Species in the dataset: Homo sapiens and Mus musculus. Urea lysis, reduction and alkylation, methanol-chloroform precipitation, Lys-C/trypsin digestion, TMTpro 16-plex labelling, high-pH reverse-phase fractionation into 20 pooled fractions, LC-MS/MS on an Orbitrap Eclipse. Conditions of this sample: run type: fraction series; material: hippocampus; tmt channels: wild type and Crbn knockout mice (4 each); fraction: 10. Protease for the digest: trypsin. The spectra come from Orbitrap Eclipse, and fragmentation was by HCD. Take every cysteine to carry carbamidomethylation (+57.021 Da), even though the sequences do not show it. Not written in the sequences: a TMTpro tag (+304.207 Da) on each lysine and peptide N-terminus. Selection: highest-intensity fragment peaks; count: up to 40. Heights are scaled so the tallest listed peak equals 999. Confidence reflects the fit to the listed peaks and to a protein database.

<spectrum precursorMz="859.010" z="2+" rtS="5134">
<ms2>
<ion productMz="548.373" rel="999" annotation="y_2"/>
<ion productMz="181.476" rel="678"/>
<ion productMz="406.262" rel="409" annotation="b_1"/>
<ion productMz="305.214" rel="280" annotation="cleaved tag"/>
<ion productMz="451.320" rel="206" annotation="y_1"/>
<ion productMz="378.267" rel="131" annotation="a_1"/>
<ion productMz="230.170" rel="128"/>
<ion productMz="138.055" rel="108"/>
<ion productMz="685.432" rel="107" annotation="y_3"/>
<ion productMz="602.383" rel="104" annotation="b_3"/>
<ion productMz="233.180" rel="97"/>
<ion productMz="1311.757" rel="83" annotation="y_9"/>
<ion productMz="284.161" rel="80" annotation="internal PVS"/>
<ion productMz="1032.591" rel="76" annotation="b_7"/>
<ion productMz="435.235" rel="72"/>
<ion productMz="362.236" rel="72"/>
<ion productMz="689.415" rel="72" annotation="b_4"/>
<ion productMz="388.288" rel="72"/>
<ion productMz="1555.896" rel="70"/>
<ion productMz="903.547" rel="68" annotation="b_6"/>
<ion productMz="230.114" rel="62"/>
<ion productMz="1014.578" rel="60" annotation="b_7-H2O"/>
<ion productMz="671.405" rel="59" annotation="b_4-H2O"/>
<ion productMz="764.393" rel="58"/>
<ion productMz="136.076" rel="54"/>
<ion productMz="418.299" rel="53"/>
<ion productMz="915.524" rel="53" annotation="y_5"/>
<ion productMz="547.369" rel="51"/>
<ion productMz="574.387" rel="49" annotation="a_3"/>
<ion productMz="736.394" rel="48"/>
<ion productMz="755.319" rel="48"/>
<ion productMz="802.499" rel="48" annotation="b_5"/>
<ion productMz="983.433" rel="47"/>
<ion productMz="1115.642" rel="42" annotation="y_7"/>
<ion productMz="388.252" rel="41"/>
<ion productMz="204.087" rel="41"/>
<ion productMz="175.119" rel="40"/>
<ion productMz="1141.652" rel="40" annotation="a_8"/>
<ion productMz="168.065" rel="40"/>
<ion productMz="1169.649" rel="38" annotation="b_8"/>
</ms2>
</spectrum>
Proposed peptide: TPVSITEHPK (99%)
Chemical formula: C65[13C]14H131N15[15N]4O22; Calculated mass: 1716.0067 Da; Intensity explained: 61%; Bonds covered: 8 of 9; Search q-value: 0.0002; Observed mass: 1716.005 Da; Residues the ladder does not order: P2-V3